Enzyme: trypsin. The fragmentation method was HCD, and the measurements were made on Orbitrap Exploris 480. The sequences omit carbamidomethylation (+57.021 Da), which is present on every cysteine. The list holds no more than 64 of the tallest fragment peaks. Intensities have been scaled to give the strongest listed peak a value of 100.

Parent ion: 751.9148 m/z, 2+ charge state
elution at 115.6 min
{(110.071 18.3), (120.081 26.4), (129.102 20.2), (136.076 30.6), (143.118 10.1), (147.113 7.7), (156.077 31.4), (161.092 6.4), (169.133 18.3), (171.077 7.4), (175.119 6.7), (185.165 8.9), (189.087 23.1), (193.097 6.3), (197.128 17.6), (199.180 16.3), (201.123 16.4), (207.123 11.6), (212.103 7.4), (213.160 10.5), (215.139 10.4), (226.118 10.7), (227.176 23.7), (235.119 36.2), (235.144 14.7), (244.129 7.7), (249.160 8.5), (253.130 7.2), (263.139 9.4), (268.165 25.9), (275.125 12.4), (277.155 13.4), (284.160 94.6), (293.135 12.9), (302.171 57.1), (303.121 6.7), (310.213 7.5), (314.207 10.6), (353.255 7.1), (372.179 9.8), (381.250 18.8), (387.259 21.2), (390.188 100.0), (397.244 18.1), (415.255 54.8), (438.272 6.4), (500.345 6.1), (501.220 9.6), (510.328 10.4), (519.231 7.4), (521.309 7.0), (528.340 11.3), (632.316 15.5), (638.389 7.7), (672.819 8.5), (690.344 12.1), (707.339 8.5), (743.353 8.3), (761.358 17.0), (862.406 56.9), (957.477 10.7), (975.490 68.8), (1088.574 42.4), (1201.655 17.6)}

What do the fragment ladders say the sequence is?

For the precursor at m/z 751.9148 in charge state 2+, the neutral mass is 1501.815 Da.

Start at 19.018 (water plus a proton) and follow the y series from the C-terminus:
y1 156.077: +137.059 = H
y2 293.135: +137.058 = H
y3 390.188: +97.053 = P
y4 519.231: +129.043 = E
y5 632.316: +113.085 = L/I
y6 761.358: +129.042 = E
y7 862.406: +101.048 = T
y8 975.490: +113.084 = L/I
y9 1088.574: +113.084 = L/I
y10 1201.655: +113.081 = L/I
What remains between the final y ion and the whole peptide (MH+)? 301.17 = residues not identified by this step

b ladder, starting at 1.007 for a proton, read from the N-terminus:
b2 189.087: +188.080 = a gap that fits G + M, or S + T (order open)
b3 302.171: +113.084 = L/I
b4 415.255: +113.084 = L/I
b5 528.340: +113.085 = L/I

What the steps support is [gap 188.080]LLLLTELEPHH; they leave the rest open. L = Leu or Ile.

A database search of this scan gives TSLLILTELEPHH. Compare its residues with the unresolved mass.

The gap of 188.080 is TS, calculated 188.080.
The peptide's calculated mass is 1501.814 Da.

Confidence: firm
Labelled peaks: y1 156.077 | y2 293.135 | y3 390.188 | y4 519.231 | y5 632.316 | y6 761.358 | y7 862.406 | y8 975.490 | y9 1088.574 | y10 1201.655 | b2 189.087 | b3 302.171 | b4 415.255 | b5 528.340 | y2-H2O 275.125 | y4-H2O 501.220 | y6-H2O 743.353 | y6-H2O++ 372.179 | y8-H2O 957.477 | b2-H2O 171.077 | b3-H2O 284.160 | b4-H2O 397.244 | b5-H2O 510.328 | a2 161.092 | a4 387.259 | a5 500.345 | internal-LT-H2O 197.128 | internal-LL-CO 199.180 | internal-SL 201.123 | internal-PH-CO 207.123 | internal-LT 215.139 | internal-LL 227.176 | internal-PH 235.119 | internal-SLL 314.207 | immonium H 110.071